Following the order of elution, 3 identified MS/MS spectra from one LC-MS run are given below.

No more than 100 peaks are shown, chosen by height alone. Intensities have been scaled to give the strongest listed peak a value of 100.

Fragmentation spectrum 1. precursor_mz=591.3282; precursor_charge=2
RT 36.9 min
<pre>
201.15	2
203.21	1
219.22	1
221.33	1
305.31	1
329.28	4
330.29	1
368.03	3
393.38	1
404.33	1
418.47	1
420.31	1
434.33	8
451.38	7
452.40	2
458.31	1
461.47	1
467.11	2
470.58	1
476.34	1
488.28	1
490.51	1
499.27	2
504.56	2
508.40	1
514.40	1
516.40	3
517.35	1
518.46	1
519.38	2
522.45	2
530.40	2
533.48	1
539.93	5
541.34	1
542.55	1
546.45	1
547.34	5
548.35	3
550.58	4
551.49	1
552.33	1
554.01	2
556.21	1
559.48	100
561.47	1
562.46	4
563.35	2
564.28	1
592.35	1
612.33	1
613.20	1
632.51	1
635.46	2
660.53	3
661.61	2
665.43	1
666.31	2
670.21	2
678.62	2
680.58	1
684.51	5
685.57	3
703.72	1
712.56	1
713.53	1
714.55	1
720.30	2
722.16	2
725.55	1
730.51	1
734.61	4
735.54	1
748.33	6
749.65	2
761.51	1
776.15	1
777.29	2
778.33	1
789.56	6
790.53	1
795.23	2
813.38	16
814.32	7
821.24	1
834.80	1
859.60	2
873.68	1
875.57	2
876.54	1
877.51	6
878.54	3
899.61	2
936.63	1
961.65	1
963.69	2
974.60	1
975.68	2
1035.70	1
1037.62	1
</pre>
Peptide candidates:
1. [iTRAQ8plex]-ELLEM[Oxidation]AR (fairly confident)
Calculated monoisotopic mass: 1180.6429 Da
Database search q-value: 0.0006
Protein: Interferon regulatory factor 3 (Irf3, F7EXX5)
Stretches of unproven order: M5-R7
Interpreted peaks: 434.33 -> b1; 748.33 -> y6; 789.56 -> b4; 547.34 -> b2; 660.53 -> b3; 661.61 -> b3+i; 790.53 -> b4+i

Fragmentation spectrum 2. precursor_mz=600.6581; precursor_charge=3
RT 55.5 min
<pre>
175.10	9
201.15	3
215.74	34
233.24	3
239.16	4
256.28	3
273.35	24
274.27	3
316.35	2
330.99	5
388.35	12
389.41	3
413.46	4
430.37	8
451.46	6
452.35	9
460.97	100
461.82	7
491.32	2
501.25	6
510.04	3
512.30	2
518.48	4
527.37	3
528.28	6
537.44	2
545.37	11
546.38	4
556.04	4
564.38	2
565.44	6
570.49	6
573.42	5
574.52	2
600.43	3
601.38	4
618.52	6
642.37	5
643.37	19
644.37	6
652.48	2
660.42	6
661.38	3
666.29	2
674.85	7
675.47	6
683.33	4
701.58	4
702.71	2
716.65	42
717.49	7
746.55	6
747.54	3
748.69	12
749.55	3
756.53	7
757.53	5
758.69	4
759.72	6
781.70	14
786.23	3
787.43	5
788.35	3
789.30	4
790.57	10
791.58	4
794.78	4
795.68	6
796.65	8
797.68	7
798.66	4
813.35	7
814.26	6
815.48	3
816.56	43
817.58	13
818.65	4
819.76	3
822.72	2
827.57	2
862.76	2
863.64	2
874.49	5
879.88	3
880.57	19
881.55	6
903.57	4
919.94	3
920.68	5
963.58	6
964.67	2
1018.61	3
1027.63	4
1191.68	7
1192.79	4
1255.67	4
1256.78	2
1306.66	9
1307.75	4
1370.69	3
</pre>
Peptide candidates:
1. [iTRAQ8plex]-M[Oxidation]LSLDFLDDVRR (confident)
Calculated monoisotopic mass: 1798.9554 Da
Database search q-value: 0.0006
Stretches of unproven order: L4-D5, V10-R11
Interpreted peaks: 460.97 -> y7(2+); 215.74 -> y3(2+); 273.35 -> y4(2+); 643.37 -> y5-NH3; 880.57 -> b5; 545.37 -> y4; 452.35 -> b1; 175.10 -> y1; 430.37 -> y3; 644.37 -> y5-NH3+i; 565.44 -> b2; 881.55 -> b5+i; 660.42 -> y5; 618.52 -> y10(2+); 642.37 -> y5-H2O; 546.38 -> y4+i; 1027.63 -> b6; 1255.67 -> b8; 1370.69 -> b9; 661.38 -> y5+i; 527.37 -> y4-H2O; 1256.78 -> b8+i; 537.44 -> a2; 652.48 -> b3

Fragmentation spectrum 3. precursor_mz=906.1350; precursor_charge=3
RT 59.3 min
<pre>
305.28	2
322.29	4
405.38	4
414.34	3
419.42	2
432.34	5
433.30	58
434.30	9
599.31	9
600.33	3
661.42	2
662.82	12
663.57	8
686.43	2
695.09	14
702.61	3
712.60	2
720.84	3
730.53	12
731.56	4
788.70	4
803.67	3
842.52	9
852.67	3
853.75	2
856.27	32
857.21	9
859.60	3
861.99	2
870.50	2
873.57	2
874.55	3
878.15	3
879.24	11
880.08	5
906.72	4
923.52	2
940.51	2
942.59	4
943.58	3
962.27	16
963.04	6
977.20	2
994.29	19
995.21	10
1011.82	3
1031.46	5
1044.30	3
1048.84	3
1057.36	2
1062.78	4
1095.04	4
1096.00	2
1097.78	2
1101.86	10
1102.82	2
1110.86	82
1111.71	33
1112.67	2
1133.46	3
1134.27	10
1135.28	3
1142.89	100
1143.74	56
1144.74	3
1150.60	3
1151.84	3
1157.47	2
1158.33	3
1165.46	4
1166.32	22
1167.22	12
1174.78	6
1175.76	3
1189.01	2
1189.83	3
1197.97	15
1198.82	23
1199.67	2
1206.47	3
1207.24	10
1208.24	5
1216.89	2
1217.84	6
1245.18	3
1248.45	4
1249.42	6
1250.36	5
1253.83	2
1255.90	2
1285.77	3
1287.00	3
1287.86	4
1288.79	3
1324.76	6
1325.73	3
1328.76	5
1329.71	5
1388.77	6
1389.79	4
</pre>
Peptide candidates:
1. [iTRAQ8plex]-QPTVPDSLADYITAAYVEM[Oxidation]RR (fairly confident)
Calculated monoisotopic mass: 2715.3845 Da
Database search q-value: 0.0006
Protein: DNA replication licensing factor MCM7 (Mcm7, A6KSS8)
Stretches of unproven order: P2-V4, P5-D6, S7-D10, Y11-A14, A15-R21
Interpreted peaks: 1142.89 -> y20(2+) or b8; 433.30 -> b1; 994.29 -> y17(2+); 695.09 -> y11(2+); 730.53 -> b4; 879.24 -> y15-H2O(2+); 434.30 -> b1+i; 1388.77 -> y11; 1328.76 -> b10; 1329.71 -> b10+i; 1389.79 -> y11+i; 405.38 -> a1; 942.59 -> b6; 731.56 -> b4+i; 943.58 -> b6+i; 940.51 -> y7

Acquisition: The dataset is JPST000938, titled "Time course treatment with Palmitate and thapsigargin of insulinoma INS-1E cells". Sample from Rattus rattus. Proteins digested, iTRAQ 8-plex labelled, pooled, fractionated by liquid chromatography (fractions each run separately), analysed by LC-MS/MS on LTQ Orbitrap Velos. Conditions of this sample: material: INS-1E insulinoma cells; strain: INS-1E. The peptides come from proteins digested with trypsin. Tandem mass spectra were obtained on LTQ Orbitrap Velos by means of CID fragmentation. MS2 resolution: low (0.5 m/z tolerance).